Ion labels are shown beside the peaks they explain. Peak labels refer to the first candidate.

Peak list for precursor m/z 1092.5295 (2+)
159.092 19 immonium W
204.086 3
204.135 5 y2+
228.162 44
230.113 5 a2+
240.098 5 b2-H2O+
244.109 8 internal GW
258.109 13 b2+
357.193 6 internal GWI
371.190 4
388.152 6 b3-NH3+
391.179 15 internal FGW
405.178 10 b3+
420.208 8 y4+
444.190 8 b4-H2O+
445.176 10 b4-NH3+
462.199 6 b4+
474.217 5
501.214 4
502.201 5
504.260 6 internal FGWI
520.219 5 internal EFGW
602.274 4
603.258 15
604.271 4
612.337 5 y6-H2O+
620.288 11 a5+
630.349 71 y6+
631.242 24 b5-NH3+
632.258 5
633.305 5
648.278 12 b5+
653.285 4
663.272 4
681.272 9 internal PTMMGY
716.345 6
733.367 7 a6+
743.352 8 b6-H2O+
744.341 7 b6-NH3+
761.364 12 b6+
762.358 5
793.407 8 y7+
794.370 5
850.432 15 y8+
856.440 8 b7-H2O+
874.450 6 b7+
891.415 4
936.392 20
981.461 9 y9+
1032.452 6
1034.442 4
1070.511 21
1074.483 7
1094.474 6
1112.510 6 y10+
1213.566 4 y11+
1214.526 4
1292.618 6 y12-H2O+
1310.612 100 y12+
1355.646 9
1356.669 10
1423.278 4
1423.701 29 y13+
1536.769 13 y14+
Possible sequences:
1. QEFGWIIPTMMGYPLSEGK (0.99)
Formula: C101H150N22O28S2
Monoisotopic mass: 2183.0431 Da
Backbone bonds with an ion: 14 of 18
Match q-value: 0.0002
Species: Equus caballus
Stretches of unproven order: Q1-E2, P14-L15, S16-E17, G18-K19

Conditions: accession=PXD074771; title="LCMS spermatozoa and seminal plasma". The sample originates from Equus caballus. Digestion was done with trypsin. Mass spectrometer Q Exactive HF, fragmentation HCD.